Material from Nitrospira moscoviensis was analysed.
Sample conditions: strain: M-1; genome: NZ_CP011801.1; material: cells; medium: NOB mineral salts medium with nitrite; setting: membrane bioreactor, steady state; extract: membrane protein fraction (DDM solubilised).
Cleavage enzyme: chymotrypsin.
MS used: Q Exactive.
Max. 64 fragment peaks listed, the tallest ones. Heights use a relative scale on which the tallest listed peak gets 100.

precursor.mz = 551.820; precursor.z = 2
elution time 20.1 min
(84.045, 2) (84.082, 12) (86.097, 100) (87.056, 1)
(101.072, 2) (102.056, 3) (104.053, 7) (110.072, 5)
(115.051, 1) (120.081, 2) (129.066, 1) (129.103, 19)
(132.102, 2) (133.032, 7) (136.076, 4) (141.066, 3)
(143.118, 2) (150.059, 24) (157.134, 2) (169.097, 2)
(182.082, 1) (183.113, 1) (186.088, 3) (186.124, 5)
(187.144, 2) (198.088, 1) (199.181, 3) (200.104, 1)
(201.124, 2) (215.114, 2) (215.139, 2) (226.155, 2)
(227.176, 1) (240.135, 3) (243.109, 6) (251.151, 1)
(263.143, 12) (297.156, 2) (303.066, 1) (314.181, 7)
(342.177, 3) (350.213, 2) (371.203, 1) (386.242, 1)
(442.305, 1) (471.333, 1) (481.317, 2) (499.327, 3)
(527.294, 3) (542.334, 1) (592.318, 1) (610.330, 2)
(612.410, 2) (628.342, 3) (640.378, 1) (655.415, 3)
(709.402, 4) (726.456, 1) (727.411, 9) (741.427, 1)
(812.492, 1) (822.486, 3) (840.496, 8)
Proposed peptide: GGAGVGKTVIIM (prob. 99%)
Modified residues: none
Calculated mass: 1101.6216 Da
Backbone bonds with an ion: 9 of 11
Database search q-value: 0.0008
Protein: ATP synthase subunit beta (atpD, A0A0K2G7Z8)
Taxon: Nitrospira moscoviensis
Cleavage: one end was not made by the enzyme
Identified fragments:
m/z 84.082: imm K-NH3
m/z 86.097: imm L/I
m/z 87.056: a2
m/z 101.072: internal GA-CO
m/z 104.053: imm M
m/z 115.051: b2
m/z 129.066: internal GA
m/z 150.059: y1
m/z 183.113: internal TV-H2O
m/z 186.088: b3
m/z 186.124: internal GK
m/z 199.181: internal II-CO
m/z 201.124: internal TV
m/z 215.114: a4
m/z 227.176: internal II
m/z 243.109: b4
m/z 263.143: y2
m/z 314.181: a5
m/z 342.177: b5
m/z 386.242: internal VGKT
m/z 442.305: internal KTVI
m/z 527.294: b7
m/z 610.330: b8-H2O
m/z 628.342: b8
m/z 709.402: b9-H2O
m/z 727.411: b9
m/z 822.486: b10-H2O
m/z 840.496: b10